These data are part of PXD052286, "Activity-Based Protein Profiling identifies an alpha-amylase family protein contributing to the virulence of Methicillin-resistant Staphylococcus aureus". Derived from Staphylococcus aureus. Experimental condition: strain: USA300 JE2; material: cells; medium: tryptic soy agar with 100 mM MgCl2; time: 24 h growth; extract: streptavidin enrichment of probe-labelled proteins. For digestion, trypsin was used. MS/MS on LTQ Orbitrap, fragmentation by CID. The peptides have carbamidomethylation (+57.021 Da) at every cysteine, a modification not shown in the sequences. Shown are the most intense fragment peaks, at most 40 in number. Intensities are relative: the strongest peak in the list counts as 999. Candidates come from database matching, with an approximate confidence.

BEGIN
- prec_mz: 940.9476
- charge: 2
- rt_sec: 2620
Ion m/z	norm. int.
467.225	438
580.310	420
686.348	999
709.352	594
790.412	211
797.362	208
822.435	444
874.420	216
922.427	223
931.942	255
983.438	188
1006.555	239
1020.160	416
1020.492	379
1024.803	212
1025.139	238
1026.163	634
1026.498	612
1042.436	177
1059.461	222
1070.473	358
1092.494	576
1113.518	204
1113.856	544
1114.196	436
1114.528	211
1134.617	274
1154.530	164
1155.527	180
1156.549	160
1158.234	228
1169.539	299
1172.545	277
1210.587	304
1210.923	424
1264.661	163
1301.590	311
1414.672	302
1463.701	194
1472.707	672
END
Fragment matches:
467.225  y3+
580.310  y4+
709.352  y5+
822.435  y6+
1006.555  y8+
1134.617  y9+
1059.461  b10+
1172.545  b11+
1301.590  b12+
1414.672  b13+
1042.436  b10-NH3+
1154.530  b11-H2O+
1155.527  b11-NH3+
931.942  parent-H2O++
Proposed peptide: DGTENTEQALLEIYER (confidence 0.90)
Elemental formula: C79H125N21O32; Precursor mass error: +0.4 ppm; Explained intensity: 32%; Cleavages seen: 6 of 15; Taxon: Staphylococcus aureus; Measured neutral mass: 1879.881 Da; Order not shown by the fragments: D1-E7, A9-L10, Y14-R16